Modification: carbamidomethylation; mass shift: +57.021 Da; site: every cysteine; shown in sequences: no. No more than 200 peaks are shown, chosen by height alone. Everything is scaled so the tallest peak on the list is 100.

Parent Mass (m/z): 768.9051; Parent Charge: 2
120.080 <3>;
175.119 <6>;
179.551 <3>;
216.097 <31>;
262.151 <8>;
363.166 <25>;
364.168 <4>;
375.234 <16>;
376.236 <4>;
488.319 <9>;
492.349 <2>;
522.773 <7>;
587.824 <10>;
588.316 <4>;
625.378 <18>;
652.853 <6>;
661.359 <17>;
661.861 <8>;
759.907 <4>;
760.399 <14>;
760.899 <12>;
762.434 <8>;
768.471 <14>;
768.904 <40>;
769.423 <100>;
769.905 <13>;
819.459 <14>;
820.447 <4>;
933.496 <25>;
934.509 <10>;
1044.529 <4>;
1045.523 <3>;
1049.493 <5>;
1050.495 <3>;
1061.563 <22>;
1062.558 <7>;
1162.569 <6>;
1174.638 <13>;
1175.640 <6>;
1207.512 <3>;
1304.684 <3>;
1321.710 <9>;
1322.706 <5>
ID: SQFLQNGHHILSR
Match probability: 99%
Runners-up: none found
Modified residues: none; Formula: C67H105N23O19; Precursor error: -0.0 ppm; Intensity explained: 64%; Cleavages seen: 11 of 12; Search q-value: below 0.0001; Source protein: Leucine dehydrogenase (BATR1942_10345, A0ABM5LYN3); Observed mass: 1535.796 Da; Order not shown by the fragments: S1-Q2
Ions assigned:
  175.119 y1
  262.151 y2
  375.234 y3
  488.319 y4
  625.378 y5
  762.434 y6
  819.459 y7
  933.496 y8
  1061.563 y9
  1174.638 y10
  587.824 y10++
  1321.710 y11
  661.359 y11++
  216.097 b2
  363.166 b3
  1049.493 b9
  1162.569 b10
  1044.529 y9-NH3
  522.773 y9-NH3++
  1304.684 y11-NH3
  768.904 parent++
  120.080 Imm-F
  364.168 b3 iso1
  376.236 y3 iso1
  661.861 y11++ iso1
  1050.495 b9 iso1
  1062.558 y9 iso1
  1175.640 y10 iso1
  1322.706 y11 iso1

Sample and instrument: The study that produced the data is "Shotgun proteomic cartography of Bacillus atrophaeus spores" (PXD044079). Species: Bacillus atrophaeus ATCC 9372. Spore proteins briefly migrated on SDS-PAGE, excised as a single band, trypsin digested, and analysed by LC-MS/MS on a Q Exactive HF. Sample conditions: strain: ATCC 9372; material: spores; extract: SDS-PAGE single band, trypsin digest. For digestion, trypsin was used. MS used: Q Exactive HF.